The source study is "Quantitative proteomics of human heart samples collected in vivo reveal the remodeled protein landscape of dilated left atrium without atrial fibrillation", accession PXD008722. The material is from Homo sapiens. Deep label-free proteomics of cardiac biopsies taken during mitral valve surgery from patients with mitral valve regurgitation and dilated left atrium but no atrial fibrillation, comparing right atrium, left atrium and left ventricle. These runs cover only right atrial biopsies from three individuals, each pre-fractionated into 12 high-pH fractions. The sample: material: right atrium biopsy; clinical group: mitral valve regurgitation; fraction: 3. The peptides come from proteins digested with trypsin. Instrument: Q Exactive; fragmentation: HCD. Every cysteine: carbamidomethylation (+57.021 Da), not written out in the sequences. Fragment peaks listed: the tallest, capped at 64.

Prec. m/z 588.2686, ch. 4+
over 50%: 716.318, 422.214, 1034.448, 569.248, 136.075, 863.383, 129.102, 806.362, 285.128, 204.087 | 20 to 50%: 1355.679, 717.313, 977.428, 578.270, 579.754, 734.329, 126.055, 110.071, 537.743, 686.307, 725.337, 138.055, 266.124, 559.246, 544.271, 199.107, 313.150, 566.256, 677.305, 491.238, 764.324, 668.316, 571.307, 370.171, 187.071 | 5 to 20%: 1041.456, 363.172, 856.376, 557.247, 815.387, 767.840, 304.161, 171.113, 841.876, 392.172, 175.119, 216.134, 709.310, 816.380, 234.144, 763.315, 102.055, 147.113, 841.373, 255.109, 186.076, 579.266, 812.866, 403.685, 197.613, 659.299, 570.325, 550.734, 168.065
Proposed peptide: no reliable match